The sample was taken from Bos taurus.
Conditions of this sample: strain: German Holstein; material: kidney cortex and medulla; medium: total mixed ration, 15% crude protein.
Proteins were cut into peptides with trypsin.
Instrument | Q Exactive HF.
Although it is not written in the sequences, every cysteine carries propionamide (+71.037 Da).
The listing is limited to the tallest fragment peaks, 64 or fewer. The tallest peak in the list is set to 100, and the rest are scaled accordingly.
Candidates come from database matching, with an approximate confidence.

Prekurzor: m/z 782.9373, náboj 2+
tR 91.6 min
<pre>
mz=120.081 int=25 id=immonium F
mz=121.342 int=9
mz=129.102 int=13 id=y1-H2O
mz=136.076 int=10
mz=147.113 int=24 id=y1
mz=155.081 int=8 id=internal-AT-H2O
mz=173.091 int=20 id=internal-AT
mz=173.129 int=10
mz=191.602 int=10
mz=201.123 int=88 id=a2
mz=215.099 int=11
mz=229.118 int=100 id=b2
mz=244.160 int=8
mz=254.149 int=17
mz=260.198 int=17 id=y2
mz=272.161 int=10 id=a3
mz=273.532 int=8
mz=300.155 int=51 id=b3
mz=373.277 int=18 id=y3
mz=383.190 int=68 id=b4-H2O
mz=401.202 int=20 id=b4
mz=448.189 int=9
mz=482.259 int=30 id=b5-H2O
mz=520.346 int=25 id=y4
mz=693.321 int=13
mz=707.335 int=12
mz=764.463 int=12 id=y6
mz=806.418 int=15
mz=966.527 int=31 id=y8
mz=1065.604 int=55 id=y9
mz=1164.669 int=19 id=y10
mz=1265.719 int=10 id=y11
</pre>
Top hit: DLATVVSDMIFLLK (99%)
Monoisotopic mass: 1563.8582 Da; Precursor error: +1.2 ppm; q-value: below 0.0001; Protein's organism: Bos taurus; Measured neutral mass: 1563.860 Da